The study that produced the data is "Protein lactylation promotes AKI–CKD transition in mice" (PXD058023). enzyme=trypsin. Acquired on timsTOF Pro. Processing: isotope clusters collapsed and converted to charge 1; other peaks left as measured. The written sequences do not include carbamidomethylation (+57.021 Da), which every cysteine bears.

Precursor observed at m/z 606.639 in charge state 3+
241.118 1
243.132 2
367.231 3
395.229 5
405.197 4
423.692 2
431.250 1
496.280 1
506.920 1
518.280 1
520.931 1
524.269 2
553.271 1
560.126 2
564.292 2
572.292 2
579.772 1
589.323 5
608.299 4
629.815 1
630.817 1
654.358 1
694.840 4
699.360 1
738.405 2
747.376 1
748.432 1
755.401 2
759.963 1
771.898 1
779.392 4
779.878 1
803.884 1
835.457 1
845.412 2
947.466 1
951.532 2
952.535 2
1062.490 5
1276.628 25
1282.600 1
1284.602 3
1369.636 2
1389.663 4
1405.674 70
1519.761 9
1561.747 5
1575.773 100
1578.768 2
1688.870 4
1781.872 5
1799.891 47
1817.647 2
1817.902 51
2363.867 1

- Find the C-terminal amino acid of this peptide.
  Lysine, i.e. K.

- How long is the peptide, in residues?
  Its length is 15 residues.

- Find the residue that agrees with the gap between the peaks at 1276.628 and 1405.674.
  The distance between the peaks is 129.046, which fits the residue mass of glutamate (E), 129.043.

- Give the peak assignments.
  * 243.132 = b2
* 395.229 = b4-H2O
* 405.197 = y3
* 506.920 = y12^3+
* 518.280 = y4
* 524.269 = b5-H2O
* 572.292 = y5-NH3
* 589.323 = y5
* 629.815 = y10-H2O^2+
* 738.405 = b6-H2O
* 779.392 = y13-H2O^2+
* 779.878 = y13-NH3^2+
* 947.466 = y8
* 1062.490 = y9
* 1276.628 = y10
* 1282.600 = b11-H2O
* 1405.674 = y11
* 1575.773 = y13
* 1688.870 = y14
* 1817.902 = p

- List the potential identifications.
  ELGLEK[+86.0368]DDKDAIEEK
Reliability: highly likely
Lower-ranked matches: none in contention